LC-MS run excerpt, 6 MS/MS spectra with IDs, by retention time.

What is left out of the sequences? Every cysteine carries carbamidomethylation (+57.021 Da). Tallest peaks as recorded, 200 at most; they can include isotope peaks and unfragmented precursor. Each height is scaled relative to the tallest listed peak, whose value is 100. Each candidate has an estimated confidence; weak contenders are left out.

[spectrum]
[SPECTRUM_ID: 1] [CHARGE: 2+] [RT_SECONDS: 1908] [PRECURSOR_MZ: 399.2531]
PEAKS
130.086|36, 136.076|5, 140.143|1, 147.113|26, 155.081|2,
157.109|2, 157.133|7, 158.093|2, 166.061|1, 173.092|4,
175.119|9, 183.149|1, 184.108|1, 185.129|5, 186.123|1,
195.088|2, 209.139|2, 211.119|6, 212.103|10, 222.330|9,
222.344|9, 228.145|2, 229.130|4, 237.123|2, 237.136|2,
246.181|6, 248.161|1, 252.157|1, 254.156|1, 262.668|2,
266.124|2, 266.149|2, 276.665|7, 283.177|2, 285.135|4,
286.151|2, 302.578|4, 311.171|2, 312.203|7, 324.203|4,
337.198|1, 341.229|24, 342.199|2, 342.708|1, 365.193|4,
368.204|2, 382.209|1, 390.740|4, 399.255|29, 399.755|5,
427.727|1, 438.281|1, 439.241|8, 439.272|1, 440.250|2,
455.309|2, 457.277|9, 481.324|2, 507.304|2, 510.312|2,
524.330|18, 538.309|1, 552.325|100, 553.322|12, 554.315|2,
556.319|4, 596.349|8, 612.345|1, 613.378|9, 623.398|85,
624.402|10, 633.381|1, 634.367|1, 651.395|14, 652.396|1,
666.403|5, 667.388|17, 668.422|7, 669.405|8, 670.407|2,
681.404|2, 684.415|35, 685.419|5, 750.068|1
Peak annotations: 147.113 y(1) +K, 246.181 y(2) +V, 457.277 y(4) +PN, 613.378 y(5) +R, 684.415 y(6) +A, 342.708 y(6)++, 185.129 b(2) +LA, 341.229 b(3) +R, 438.281 b(4) +P, 552.325 b(5) +N, 276.665 b(5)++, 651.395 b(6) +V, 130.086 y(1)-NH3, 440.250 y(4)-NH3, 596.349 y(5)-NH3, 667.388 y(6)-NH3, 324.203 b(3)-NH3, 633.381 b(6)-H2O, 634.367 b(6)-NH3, 157.133 a(2), 524.330 a(5), 623.398 a(6), 390.740 prec-NH3++, 399.255 prec++, 184.108 int. PN-CO, 212.103 int. PN, 228.145 int. AR, 311.171 int. PNV, 368.204 int. RPN, 439.241 int. ARPN, 399.755 prec++ M+1, 624.402 a(6) M+1, 652.396 b(6) M+1, 685.419 y(6) M+1
Rank 1: LARPNVK [confident]

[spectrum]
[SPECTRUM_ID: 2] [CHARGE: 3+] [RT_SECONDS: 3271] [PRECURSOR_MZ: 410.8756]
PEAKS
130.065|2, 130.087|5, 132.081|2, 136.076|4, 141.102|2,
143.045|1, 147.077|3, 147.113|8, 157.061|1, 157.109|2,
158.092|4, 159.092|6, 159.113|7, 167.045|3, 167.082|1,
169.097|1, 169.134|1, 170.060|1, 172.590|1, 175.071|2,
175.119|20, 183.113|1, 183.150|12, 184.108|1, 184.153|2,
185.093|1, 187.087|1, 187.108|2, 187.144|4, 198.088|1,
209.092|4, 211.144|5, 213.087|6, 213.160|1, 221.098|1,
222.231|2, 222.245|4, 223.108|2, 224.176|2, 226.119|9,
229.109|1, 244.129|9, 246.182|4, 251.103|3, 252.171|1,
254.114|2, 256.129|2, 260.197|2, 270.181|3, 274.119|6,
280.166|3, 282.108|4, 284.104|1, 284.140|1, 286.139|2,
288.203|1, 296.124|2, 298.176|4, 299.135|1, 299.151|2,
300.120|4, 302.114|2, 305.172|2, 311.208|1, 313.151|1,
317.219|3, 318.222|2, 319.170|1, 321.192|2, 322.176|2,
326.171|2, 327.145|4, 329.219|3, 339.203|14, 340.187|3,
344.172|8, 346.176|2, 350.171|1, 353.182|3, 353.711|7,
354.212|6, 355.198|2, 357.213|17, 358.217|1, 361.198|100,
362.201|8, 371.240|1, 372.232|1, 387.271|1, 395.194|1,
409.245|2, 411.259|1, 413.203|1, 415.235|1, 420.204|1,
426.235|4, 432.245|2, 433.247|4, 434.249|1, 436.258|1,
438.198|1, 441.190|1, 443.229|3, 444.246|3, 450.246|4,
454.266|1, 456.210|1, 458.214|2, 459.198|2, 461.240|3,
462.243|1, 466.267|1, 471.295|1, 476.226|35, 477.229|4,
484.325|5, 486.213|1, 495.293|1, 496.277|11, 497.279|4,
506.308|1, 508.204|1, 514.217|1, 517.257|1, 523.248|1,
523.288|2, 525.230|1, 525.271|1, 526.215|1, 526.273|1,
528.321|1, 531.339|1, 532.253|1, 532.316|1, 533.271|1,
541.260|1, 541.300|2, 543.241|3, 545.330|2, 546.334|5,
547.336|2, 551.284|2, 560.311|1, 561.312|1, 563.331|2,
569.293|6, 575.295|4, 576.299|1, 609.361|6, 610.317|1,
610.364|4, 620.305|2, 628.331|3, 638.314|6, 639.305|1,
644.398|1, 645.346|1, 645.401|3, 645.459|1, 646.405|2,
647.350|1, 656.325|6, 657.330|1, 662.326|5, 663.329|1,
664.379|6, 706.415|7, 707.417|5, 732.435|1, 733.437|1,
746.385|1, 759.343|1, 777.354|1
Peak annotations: 175.119 y(1) +R, 361.198 y(2) +W, 476.226 y(3) +D, 575.295 y(4) +V, 662.326 y(5) +S, 777.354 y(6) +D, 244.129 b(2) +DK, 357.213 b(3) +L, 454.266 b(4) +P, 569.293 b(5) +D, 656.325 b(6) +S, 157.109 y(1)-H2O, 158.092 y(1)-NH3, 344.172 y(2)-NH3, 172.590 y(2)-NH3++, 458.214 y(3)-H2O, 459.198 y(3)-NH3, 759.343 y(6)-H2O, 226.119 b(2)-H2O, 339.203 b(3)-H2O, 340.187 b(3)-NH3, 436.258 b(4)-H2O, 551.284 b(5)-H2O, 638.314 b(6)-H2O, 329.219 a(3), 541.300 a(5), 628.331 a(6), 159.113 int. SV-CO, 169.097 int. SV-H2O, 183.150 int. LP-CO, 185.093 int. PD-CO, 187.108 int. SV, 211.144 int. LP, 213.087 int. PD, 274.119 int. DW-CO, 282.108 int. PDS-H2O, 300.120 int. PDS, 302.114 int. DW, 326.171 int. LPD, 413.203 int. LPDS, 514.217 int. PDSVD, 159.092 W immonium, 184.153 int. LP-CO M+1, 358.217 b(3) M+1, 362.201 y(2) M+1, 477.229 y(3) M+1, 576.299 y(4) M+1, 657.330 b(6) M+1, 663.329 y(5) M+1
Rank 1: DKLPDSVDWR [confident]

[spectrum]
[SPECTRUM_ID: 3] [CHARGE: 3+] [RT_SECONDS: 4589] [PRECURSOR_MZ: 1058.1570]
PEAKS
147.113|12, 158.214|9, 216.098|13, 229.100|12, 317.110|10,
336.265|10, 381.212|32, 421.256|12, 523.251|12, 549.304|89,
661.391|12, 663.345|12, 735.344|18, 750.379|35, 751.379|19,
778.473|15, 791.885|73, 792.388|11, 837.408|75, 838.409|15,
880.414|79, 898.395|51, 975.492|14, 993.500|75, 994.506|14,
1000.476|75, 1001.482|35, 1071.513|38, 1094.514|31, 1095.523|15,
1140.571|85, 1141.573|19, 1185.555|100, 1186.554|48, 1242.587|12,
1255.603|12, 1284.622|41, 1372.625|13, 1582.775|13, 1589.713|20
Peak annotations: 147.113 y(1) +K, 381.212 y(3) +SF, 549.304 y(5) +PA, 663.345 y(6) +N, 750.379 y(7) +S, 837.408 y(8) +S, 1000.476 y(9) +Y, 1071.513 y(10) +A, 1185.555 y(11) +N, 1284.622 y(12) +V, 421.256 b(4), 880.414 b(8), 993.500 b(9) +L, 1140.571 b(10) +F, 1255.603 b(11) +N[Deamidated], 975.492 b(9)-H2O, 216.098 int. SQ, 317.110 int. N[Deamidated]GGS, 751.379 y(7) M+1, 838.409 y(8) M+1, 994.506 b(9) M+1, 1001.482 y(9) M+1, 1141.573 b(10) M+1, 1186.554 y(11) M+1
Rank 1: GLLHSDQELFN[Deamidated]GGSTDSQVNAYSSNPASFK picked at isotope +1 [fairly confident]

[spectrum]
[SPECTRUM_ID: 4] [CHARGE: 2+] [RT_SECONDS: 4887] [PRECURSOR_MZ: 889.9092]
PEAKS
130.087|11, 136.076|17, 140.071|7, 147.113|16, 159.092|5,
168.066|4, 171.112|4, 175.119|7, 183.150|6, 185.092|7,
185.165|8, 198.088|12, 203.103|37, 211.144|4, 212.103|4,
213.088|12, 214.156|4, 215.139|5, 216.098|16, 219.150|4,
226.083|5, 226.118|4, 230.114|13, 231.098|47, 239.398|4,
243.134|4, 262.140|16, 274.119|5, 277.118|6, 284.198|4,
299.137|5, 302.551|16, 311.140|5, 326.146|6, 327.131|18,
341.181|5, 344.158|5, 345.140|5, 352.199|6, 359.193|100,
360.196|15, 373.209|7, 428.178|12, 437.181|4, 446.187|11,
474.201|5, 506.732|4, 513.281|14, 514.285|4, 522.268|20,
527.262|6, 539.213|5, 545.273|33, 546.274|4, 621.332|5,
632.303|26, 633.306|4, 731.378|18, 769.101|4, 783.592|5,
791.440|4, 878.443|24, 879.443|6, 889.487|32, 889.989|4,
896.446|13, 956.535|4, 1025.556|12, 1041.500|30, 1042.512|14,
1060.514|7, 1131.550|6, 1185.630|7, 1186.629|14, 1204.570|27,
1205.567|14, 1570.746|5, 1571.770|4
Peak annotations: 147.113 y(1) +K, 262.140 y(2) +D, 359.193 y(3) +P, 545.273 y(4) +W, 632.303 y(5) +S, 731.378 y(6) +V, 878.443 y(7) +F, 1041.500 y(8) +Y, 1204.570 y(9) +Y, 231.098 b(2) +TE, 345.140 b(3) +N, 446.187 b(4) +T, 130.087 y(1)-NH3, 341.181 y(3)-H2O, 527.262 y(4)-H2O, 213.088 b(2)-H2O, 327.131 b(3)-H2O, 428.178 b(4)-H2O, 203.103 a(2), 198.088 int. NT-H2O, 212.103 int. TQ-H2O, 216.098 int. NT, 230.114 int. TQ, 274.119 int. SW, 311.140 int. YF, 326.146 int. NTQ-H2O, 344.158 int. NTQ, 474.201 int. YYF, 136.076 Y immonium, 159.092 W immonium, 360.196 y(3) M+1, 546.274 y(4) M+1, 633.306 y(5) M+1, 879.443 y(7) M+1, 1042.512 y(8) M+1, 1205.567 y(9) M+1
Rank 1: TENTQYYFVSWPDK picked at isotope +1 [confident]

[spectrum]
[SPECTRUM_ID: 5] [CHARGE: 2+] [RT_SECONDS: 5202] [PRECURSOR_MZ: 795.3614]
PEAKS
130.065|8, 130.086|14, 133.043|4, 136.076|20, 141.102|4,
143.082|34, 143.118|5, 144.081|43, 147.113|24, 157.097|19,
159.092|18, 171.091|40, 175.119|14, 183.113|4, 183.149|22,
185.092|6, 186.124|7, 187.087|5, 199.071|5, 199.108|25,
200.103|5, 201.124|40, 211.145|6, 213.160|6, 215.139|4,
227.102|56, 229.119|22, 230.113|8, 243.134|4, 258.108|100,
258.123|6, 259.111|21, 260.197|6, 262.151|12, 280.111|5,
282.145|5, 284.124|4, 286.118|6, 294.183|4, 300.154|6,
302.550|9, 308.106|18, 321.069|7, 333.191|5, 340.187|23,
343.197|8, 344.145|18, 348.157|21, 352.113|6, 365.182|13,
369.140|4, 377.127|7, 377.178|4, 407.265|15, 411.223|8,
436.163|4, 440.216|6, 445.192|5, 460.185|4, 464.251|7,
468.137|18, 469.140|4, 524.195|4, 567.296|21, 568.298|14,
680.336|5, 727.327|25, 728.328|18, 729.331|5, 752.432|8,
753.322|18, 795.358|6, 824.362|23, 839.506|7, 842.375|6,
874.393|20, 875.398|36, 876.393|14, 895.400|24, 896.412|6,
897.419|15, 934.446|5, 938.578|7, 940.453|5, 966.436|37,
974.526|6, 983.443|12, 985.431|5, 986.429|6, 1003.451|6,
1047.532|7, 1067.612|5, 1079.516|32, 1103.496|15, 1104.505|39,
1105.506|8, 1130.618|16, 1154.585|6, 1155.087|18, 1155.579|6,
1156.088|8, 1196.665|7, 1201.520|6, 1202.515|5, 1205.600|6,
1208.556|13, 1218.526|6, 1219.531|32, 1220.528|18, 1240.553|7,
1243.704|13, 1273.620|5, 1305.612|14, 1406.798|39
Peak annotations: 147.113 y(1) +K, 260.197 y(2) +L, 407.265 y(3) +F, 567.296 y(4) +C, 727.327 y(5) +C, 874.393 y(6) +F, 1103.496 y(8) +TQ, 1218.526 y(9) +D, 143.082 b(2) +AA, 258.108 b(3) +D, 130.086 y(1)-NH3, 985.431 y(7)-NH3, 230.113 a(3), 300.154 int. ADL, 344.145 int. DLD, 436.163 int. QFC, 445.192 int. DLDT, 468.137 int. FCC, 133.043 C(cam) immonium, 259.111 b(3) M+1, 469.140 int. FCC M+1, 568.298 y(4) M+1, 728.328 y(5) M+1, 729.331 y(5) M+2, 875.398 y(6) M+1, 986.429 y(7)-NH3 M+1, 1104.505 y(8) M+1, 1105.506 y(8) M+2, 1219.531 y(9) M+1, 1220.528 y(9) M+2
Rank 1: AADLDTQFCCFLK picked at isotope +1 [confident]

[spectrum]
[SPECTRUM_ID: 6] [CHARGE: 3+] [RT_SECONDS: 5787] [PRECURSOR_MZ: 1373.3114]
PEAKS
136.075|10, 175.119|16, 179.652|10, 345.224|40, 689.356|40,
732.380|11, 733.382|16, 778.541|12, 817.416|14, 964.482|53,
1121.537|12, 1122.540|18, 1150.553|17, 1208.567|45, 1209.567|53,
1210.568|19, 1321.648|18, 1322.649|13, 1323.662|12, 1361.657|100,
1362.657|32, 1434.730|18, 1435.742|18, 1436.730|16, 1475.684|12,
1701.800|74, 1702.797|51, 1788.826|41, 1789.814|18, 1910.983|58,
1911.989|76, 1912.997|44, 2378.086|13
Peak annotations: 175.119 y(1) +R, 345.224 y(3) +AV, 689.356 y(7), 817.416 y(8) +Q, 964.482 y(9) +F, 1150.553 y(10) +W, 1361.657 y(12) +PN, 1475.684 y(13) +N, 1701.800 y(15) +PE, 1788.826 y(16) +S, 1208.567 b(23)++, 136.075 Y immonium, 1362.657 y(12) M+1, 1702.797 y(15) M+1, 1789.814 y(16) M+1
Rank 1: AYASNMGGYKNEGFVEVLAAQQSPENPNWFQGTADAVR picked at isotope +1 [fairly confident]

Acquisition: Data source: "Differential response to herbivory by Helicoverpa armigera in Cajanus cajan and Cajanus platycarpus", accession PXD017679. The sample comes from Cajanus cajan. The sample: material: leaf. Digestion: trypsin. The peptides were measured on Q Exactive HF.